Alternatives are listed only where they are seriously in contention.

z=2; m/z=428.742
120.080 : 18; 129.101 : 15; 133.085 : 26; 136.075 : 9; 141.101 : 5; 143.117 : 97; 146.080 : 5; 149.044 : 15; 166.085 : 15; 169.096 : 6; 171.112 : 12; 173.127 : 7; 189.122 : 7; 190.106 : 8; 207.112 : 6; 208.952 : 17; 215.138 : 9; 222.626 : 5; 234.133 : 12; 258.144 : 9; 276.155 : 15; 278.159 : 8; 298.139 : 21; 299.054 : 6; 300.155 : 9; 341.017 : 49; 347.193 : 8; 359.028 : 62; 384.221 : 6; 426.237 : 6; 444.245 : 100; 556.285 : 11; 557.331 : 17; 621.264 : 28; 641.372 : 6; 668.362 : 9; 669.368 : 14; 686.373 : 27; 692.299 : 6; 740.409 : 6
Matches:
1. GIEIPAEK (very high)
Modified residues: none
Chemical formula: C38H65N9O13
Calculated mass: 855.4702 Da
Matched intensity: 50%
Peptide ends: one end was not made by the enzyme
Fragment annotation:
y4 444.245
a2 143.117
y6 686.373
int(PAE) 298.139
y5 557.331
y2 276.155
y1-18 129.101
b2 171.112
y2-18 258.144
b3 300.155
y6-18 668.362
y3 347.193
y4-18 426.237
int(PA) 169.096
y4^2+ 222.626
int(PA-28) 141.101

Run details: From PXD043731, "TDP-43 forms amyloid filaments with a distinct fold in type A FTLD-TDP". Species: Homo sapiens. The digesting enzyme was chymotrypsin. How were the spectra acquired? On Orbitrap Eclipse, using HCD.